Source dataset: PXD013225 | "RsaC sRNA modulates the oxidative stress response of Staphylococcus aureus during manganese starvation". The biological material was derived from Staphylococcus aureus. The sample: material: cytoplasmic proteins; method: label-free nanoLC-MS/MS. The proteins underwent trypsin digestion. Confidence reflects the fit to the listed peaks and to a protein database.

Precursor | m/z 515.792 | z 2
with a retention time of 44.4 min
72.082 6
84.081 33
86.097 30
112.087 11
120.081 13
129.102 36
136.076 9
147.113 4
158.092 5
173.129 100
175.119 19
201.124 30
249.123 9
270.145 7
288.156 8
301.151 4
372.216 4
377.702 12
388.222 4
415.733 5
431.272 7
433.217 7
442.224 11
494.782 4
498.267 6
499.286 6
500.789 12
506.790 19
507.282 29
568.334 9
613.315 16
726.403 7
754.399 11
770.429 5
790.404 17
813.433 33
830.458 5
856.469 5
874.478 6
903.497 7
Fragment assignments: [(173.13, "a(2)"), (813.43, "y(7)-NH3"), (201.12, "b(2)"), (86.10, "L/I immonium"), (507.28, "precursor-NH3 2+"), (175.12, "y(1)"), (506.79, "precursor-H2O 2+"), (613.32, "y(5)-NH3"), (112.09, "R-NH3 immonium"), (288.16, "b(3)"), (270.15, "b(3)-H2O"), (726.40, "y(6)-NH3"), (158.09, "y(1)-NH3"), (830.46, "y(7)"), (415.73, "y(7) 2+"), (856.47, "b(8)"), (372.22, "y(6) 2+")]
Candidate sequences:
1. SISLNRQGR [0.90]
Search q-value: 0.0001 | Protein: Pyruvate dehydrogenase E1 component subunit alpha (pdhA, P60089) | Residues: 65-73 | Taxon: Staphylococcus aureus